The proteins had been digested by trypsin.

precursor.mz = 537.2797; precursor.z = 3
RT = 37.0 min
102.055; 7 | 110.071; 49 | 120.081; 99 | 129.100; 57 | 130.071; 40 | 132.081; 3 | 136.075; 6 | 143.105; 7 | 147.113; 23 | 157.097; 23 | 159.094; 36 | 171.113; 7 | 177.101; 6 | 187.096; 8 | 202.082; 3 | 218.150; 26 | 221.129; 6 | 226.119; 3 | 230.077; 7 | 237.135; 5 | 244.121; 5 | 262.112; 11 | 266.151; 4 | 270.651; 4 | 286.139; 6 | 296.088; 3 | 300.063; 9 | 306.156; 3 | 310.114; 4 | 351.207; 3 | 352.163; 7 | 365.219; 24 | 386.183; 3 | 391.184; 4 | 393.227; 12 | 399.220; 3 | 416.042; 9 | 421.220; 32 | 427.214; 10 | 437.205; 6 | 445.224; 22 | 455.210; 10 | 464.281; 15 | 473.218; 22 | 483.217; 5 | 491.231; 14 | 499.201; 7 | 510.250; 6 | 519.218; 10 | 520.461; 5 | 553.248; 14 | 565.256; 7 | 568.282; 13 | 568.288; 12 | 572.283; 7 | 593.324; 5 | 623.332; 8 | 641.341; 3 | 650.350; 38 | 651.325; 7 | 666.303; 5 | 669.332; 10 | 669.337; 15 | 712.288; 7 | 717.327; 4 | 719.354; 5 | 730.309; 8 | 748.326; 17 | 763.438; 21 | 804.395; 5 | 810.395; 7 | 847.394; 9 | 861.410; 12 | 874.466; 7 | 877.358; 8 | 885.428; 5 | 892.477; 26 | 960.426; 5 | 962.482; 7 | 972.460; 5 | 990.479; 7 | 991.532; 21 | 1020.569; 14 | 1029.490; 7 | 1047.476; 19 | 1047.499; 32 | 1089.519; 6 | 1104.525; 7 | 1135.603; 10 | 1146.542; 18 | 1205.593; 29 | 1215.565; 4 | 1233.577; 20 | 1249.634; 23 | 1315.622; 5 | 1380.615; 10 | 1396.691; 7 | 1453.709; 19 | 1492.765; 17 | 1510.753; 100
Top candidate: VGGFNDKEIGEVFAK, probability 99%
Modifications: none
Elemental formula: C73H112N18O23
Calculated mass: 1608.8148 Da
Explained intensity: 42%
Observed mass: 1608.817 Da
Assigned peaks: 102.055 is E immonium; 120.081 is F immonium; 129.100 is a2; 147.113 is y1; 157.097 is b2; 171.113 is internal IG; 202.082 is internal ND-CO; 218.150 is y2; 230.077 is internal ND; 286.139 is internal GEV; 365.219 is y3; 464.281 is y4; 565.256 is b11-NH3^2; 593.324 is y5; 650.350 is y6; 763.438 is y7; 847.394 is b8; 874.466 is y8-H2O; 892.477 is y8; 1020.569 is y9; 1135.603 is y10; 1146.542 is b11; 1249.634 is y11; 1396.691 is y12; 1510.753 is y14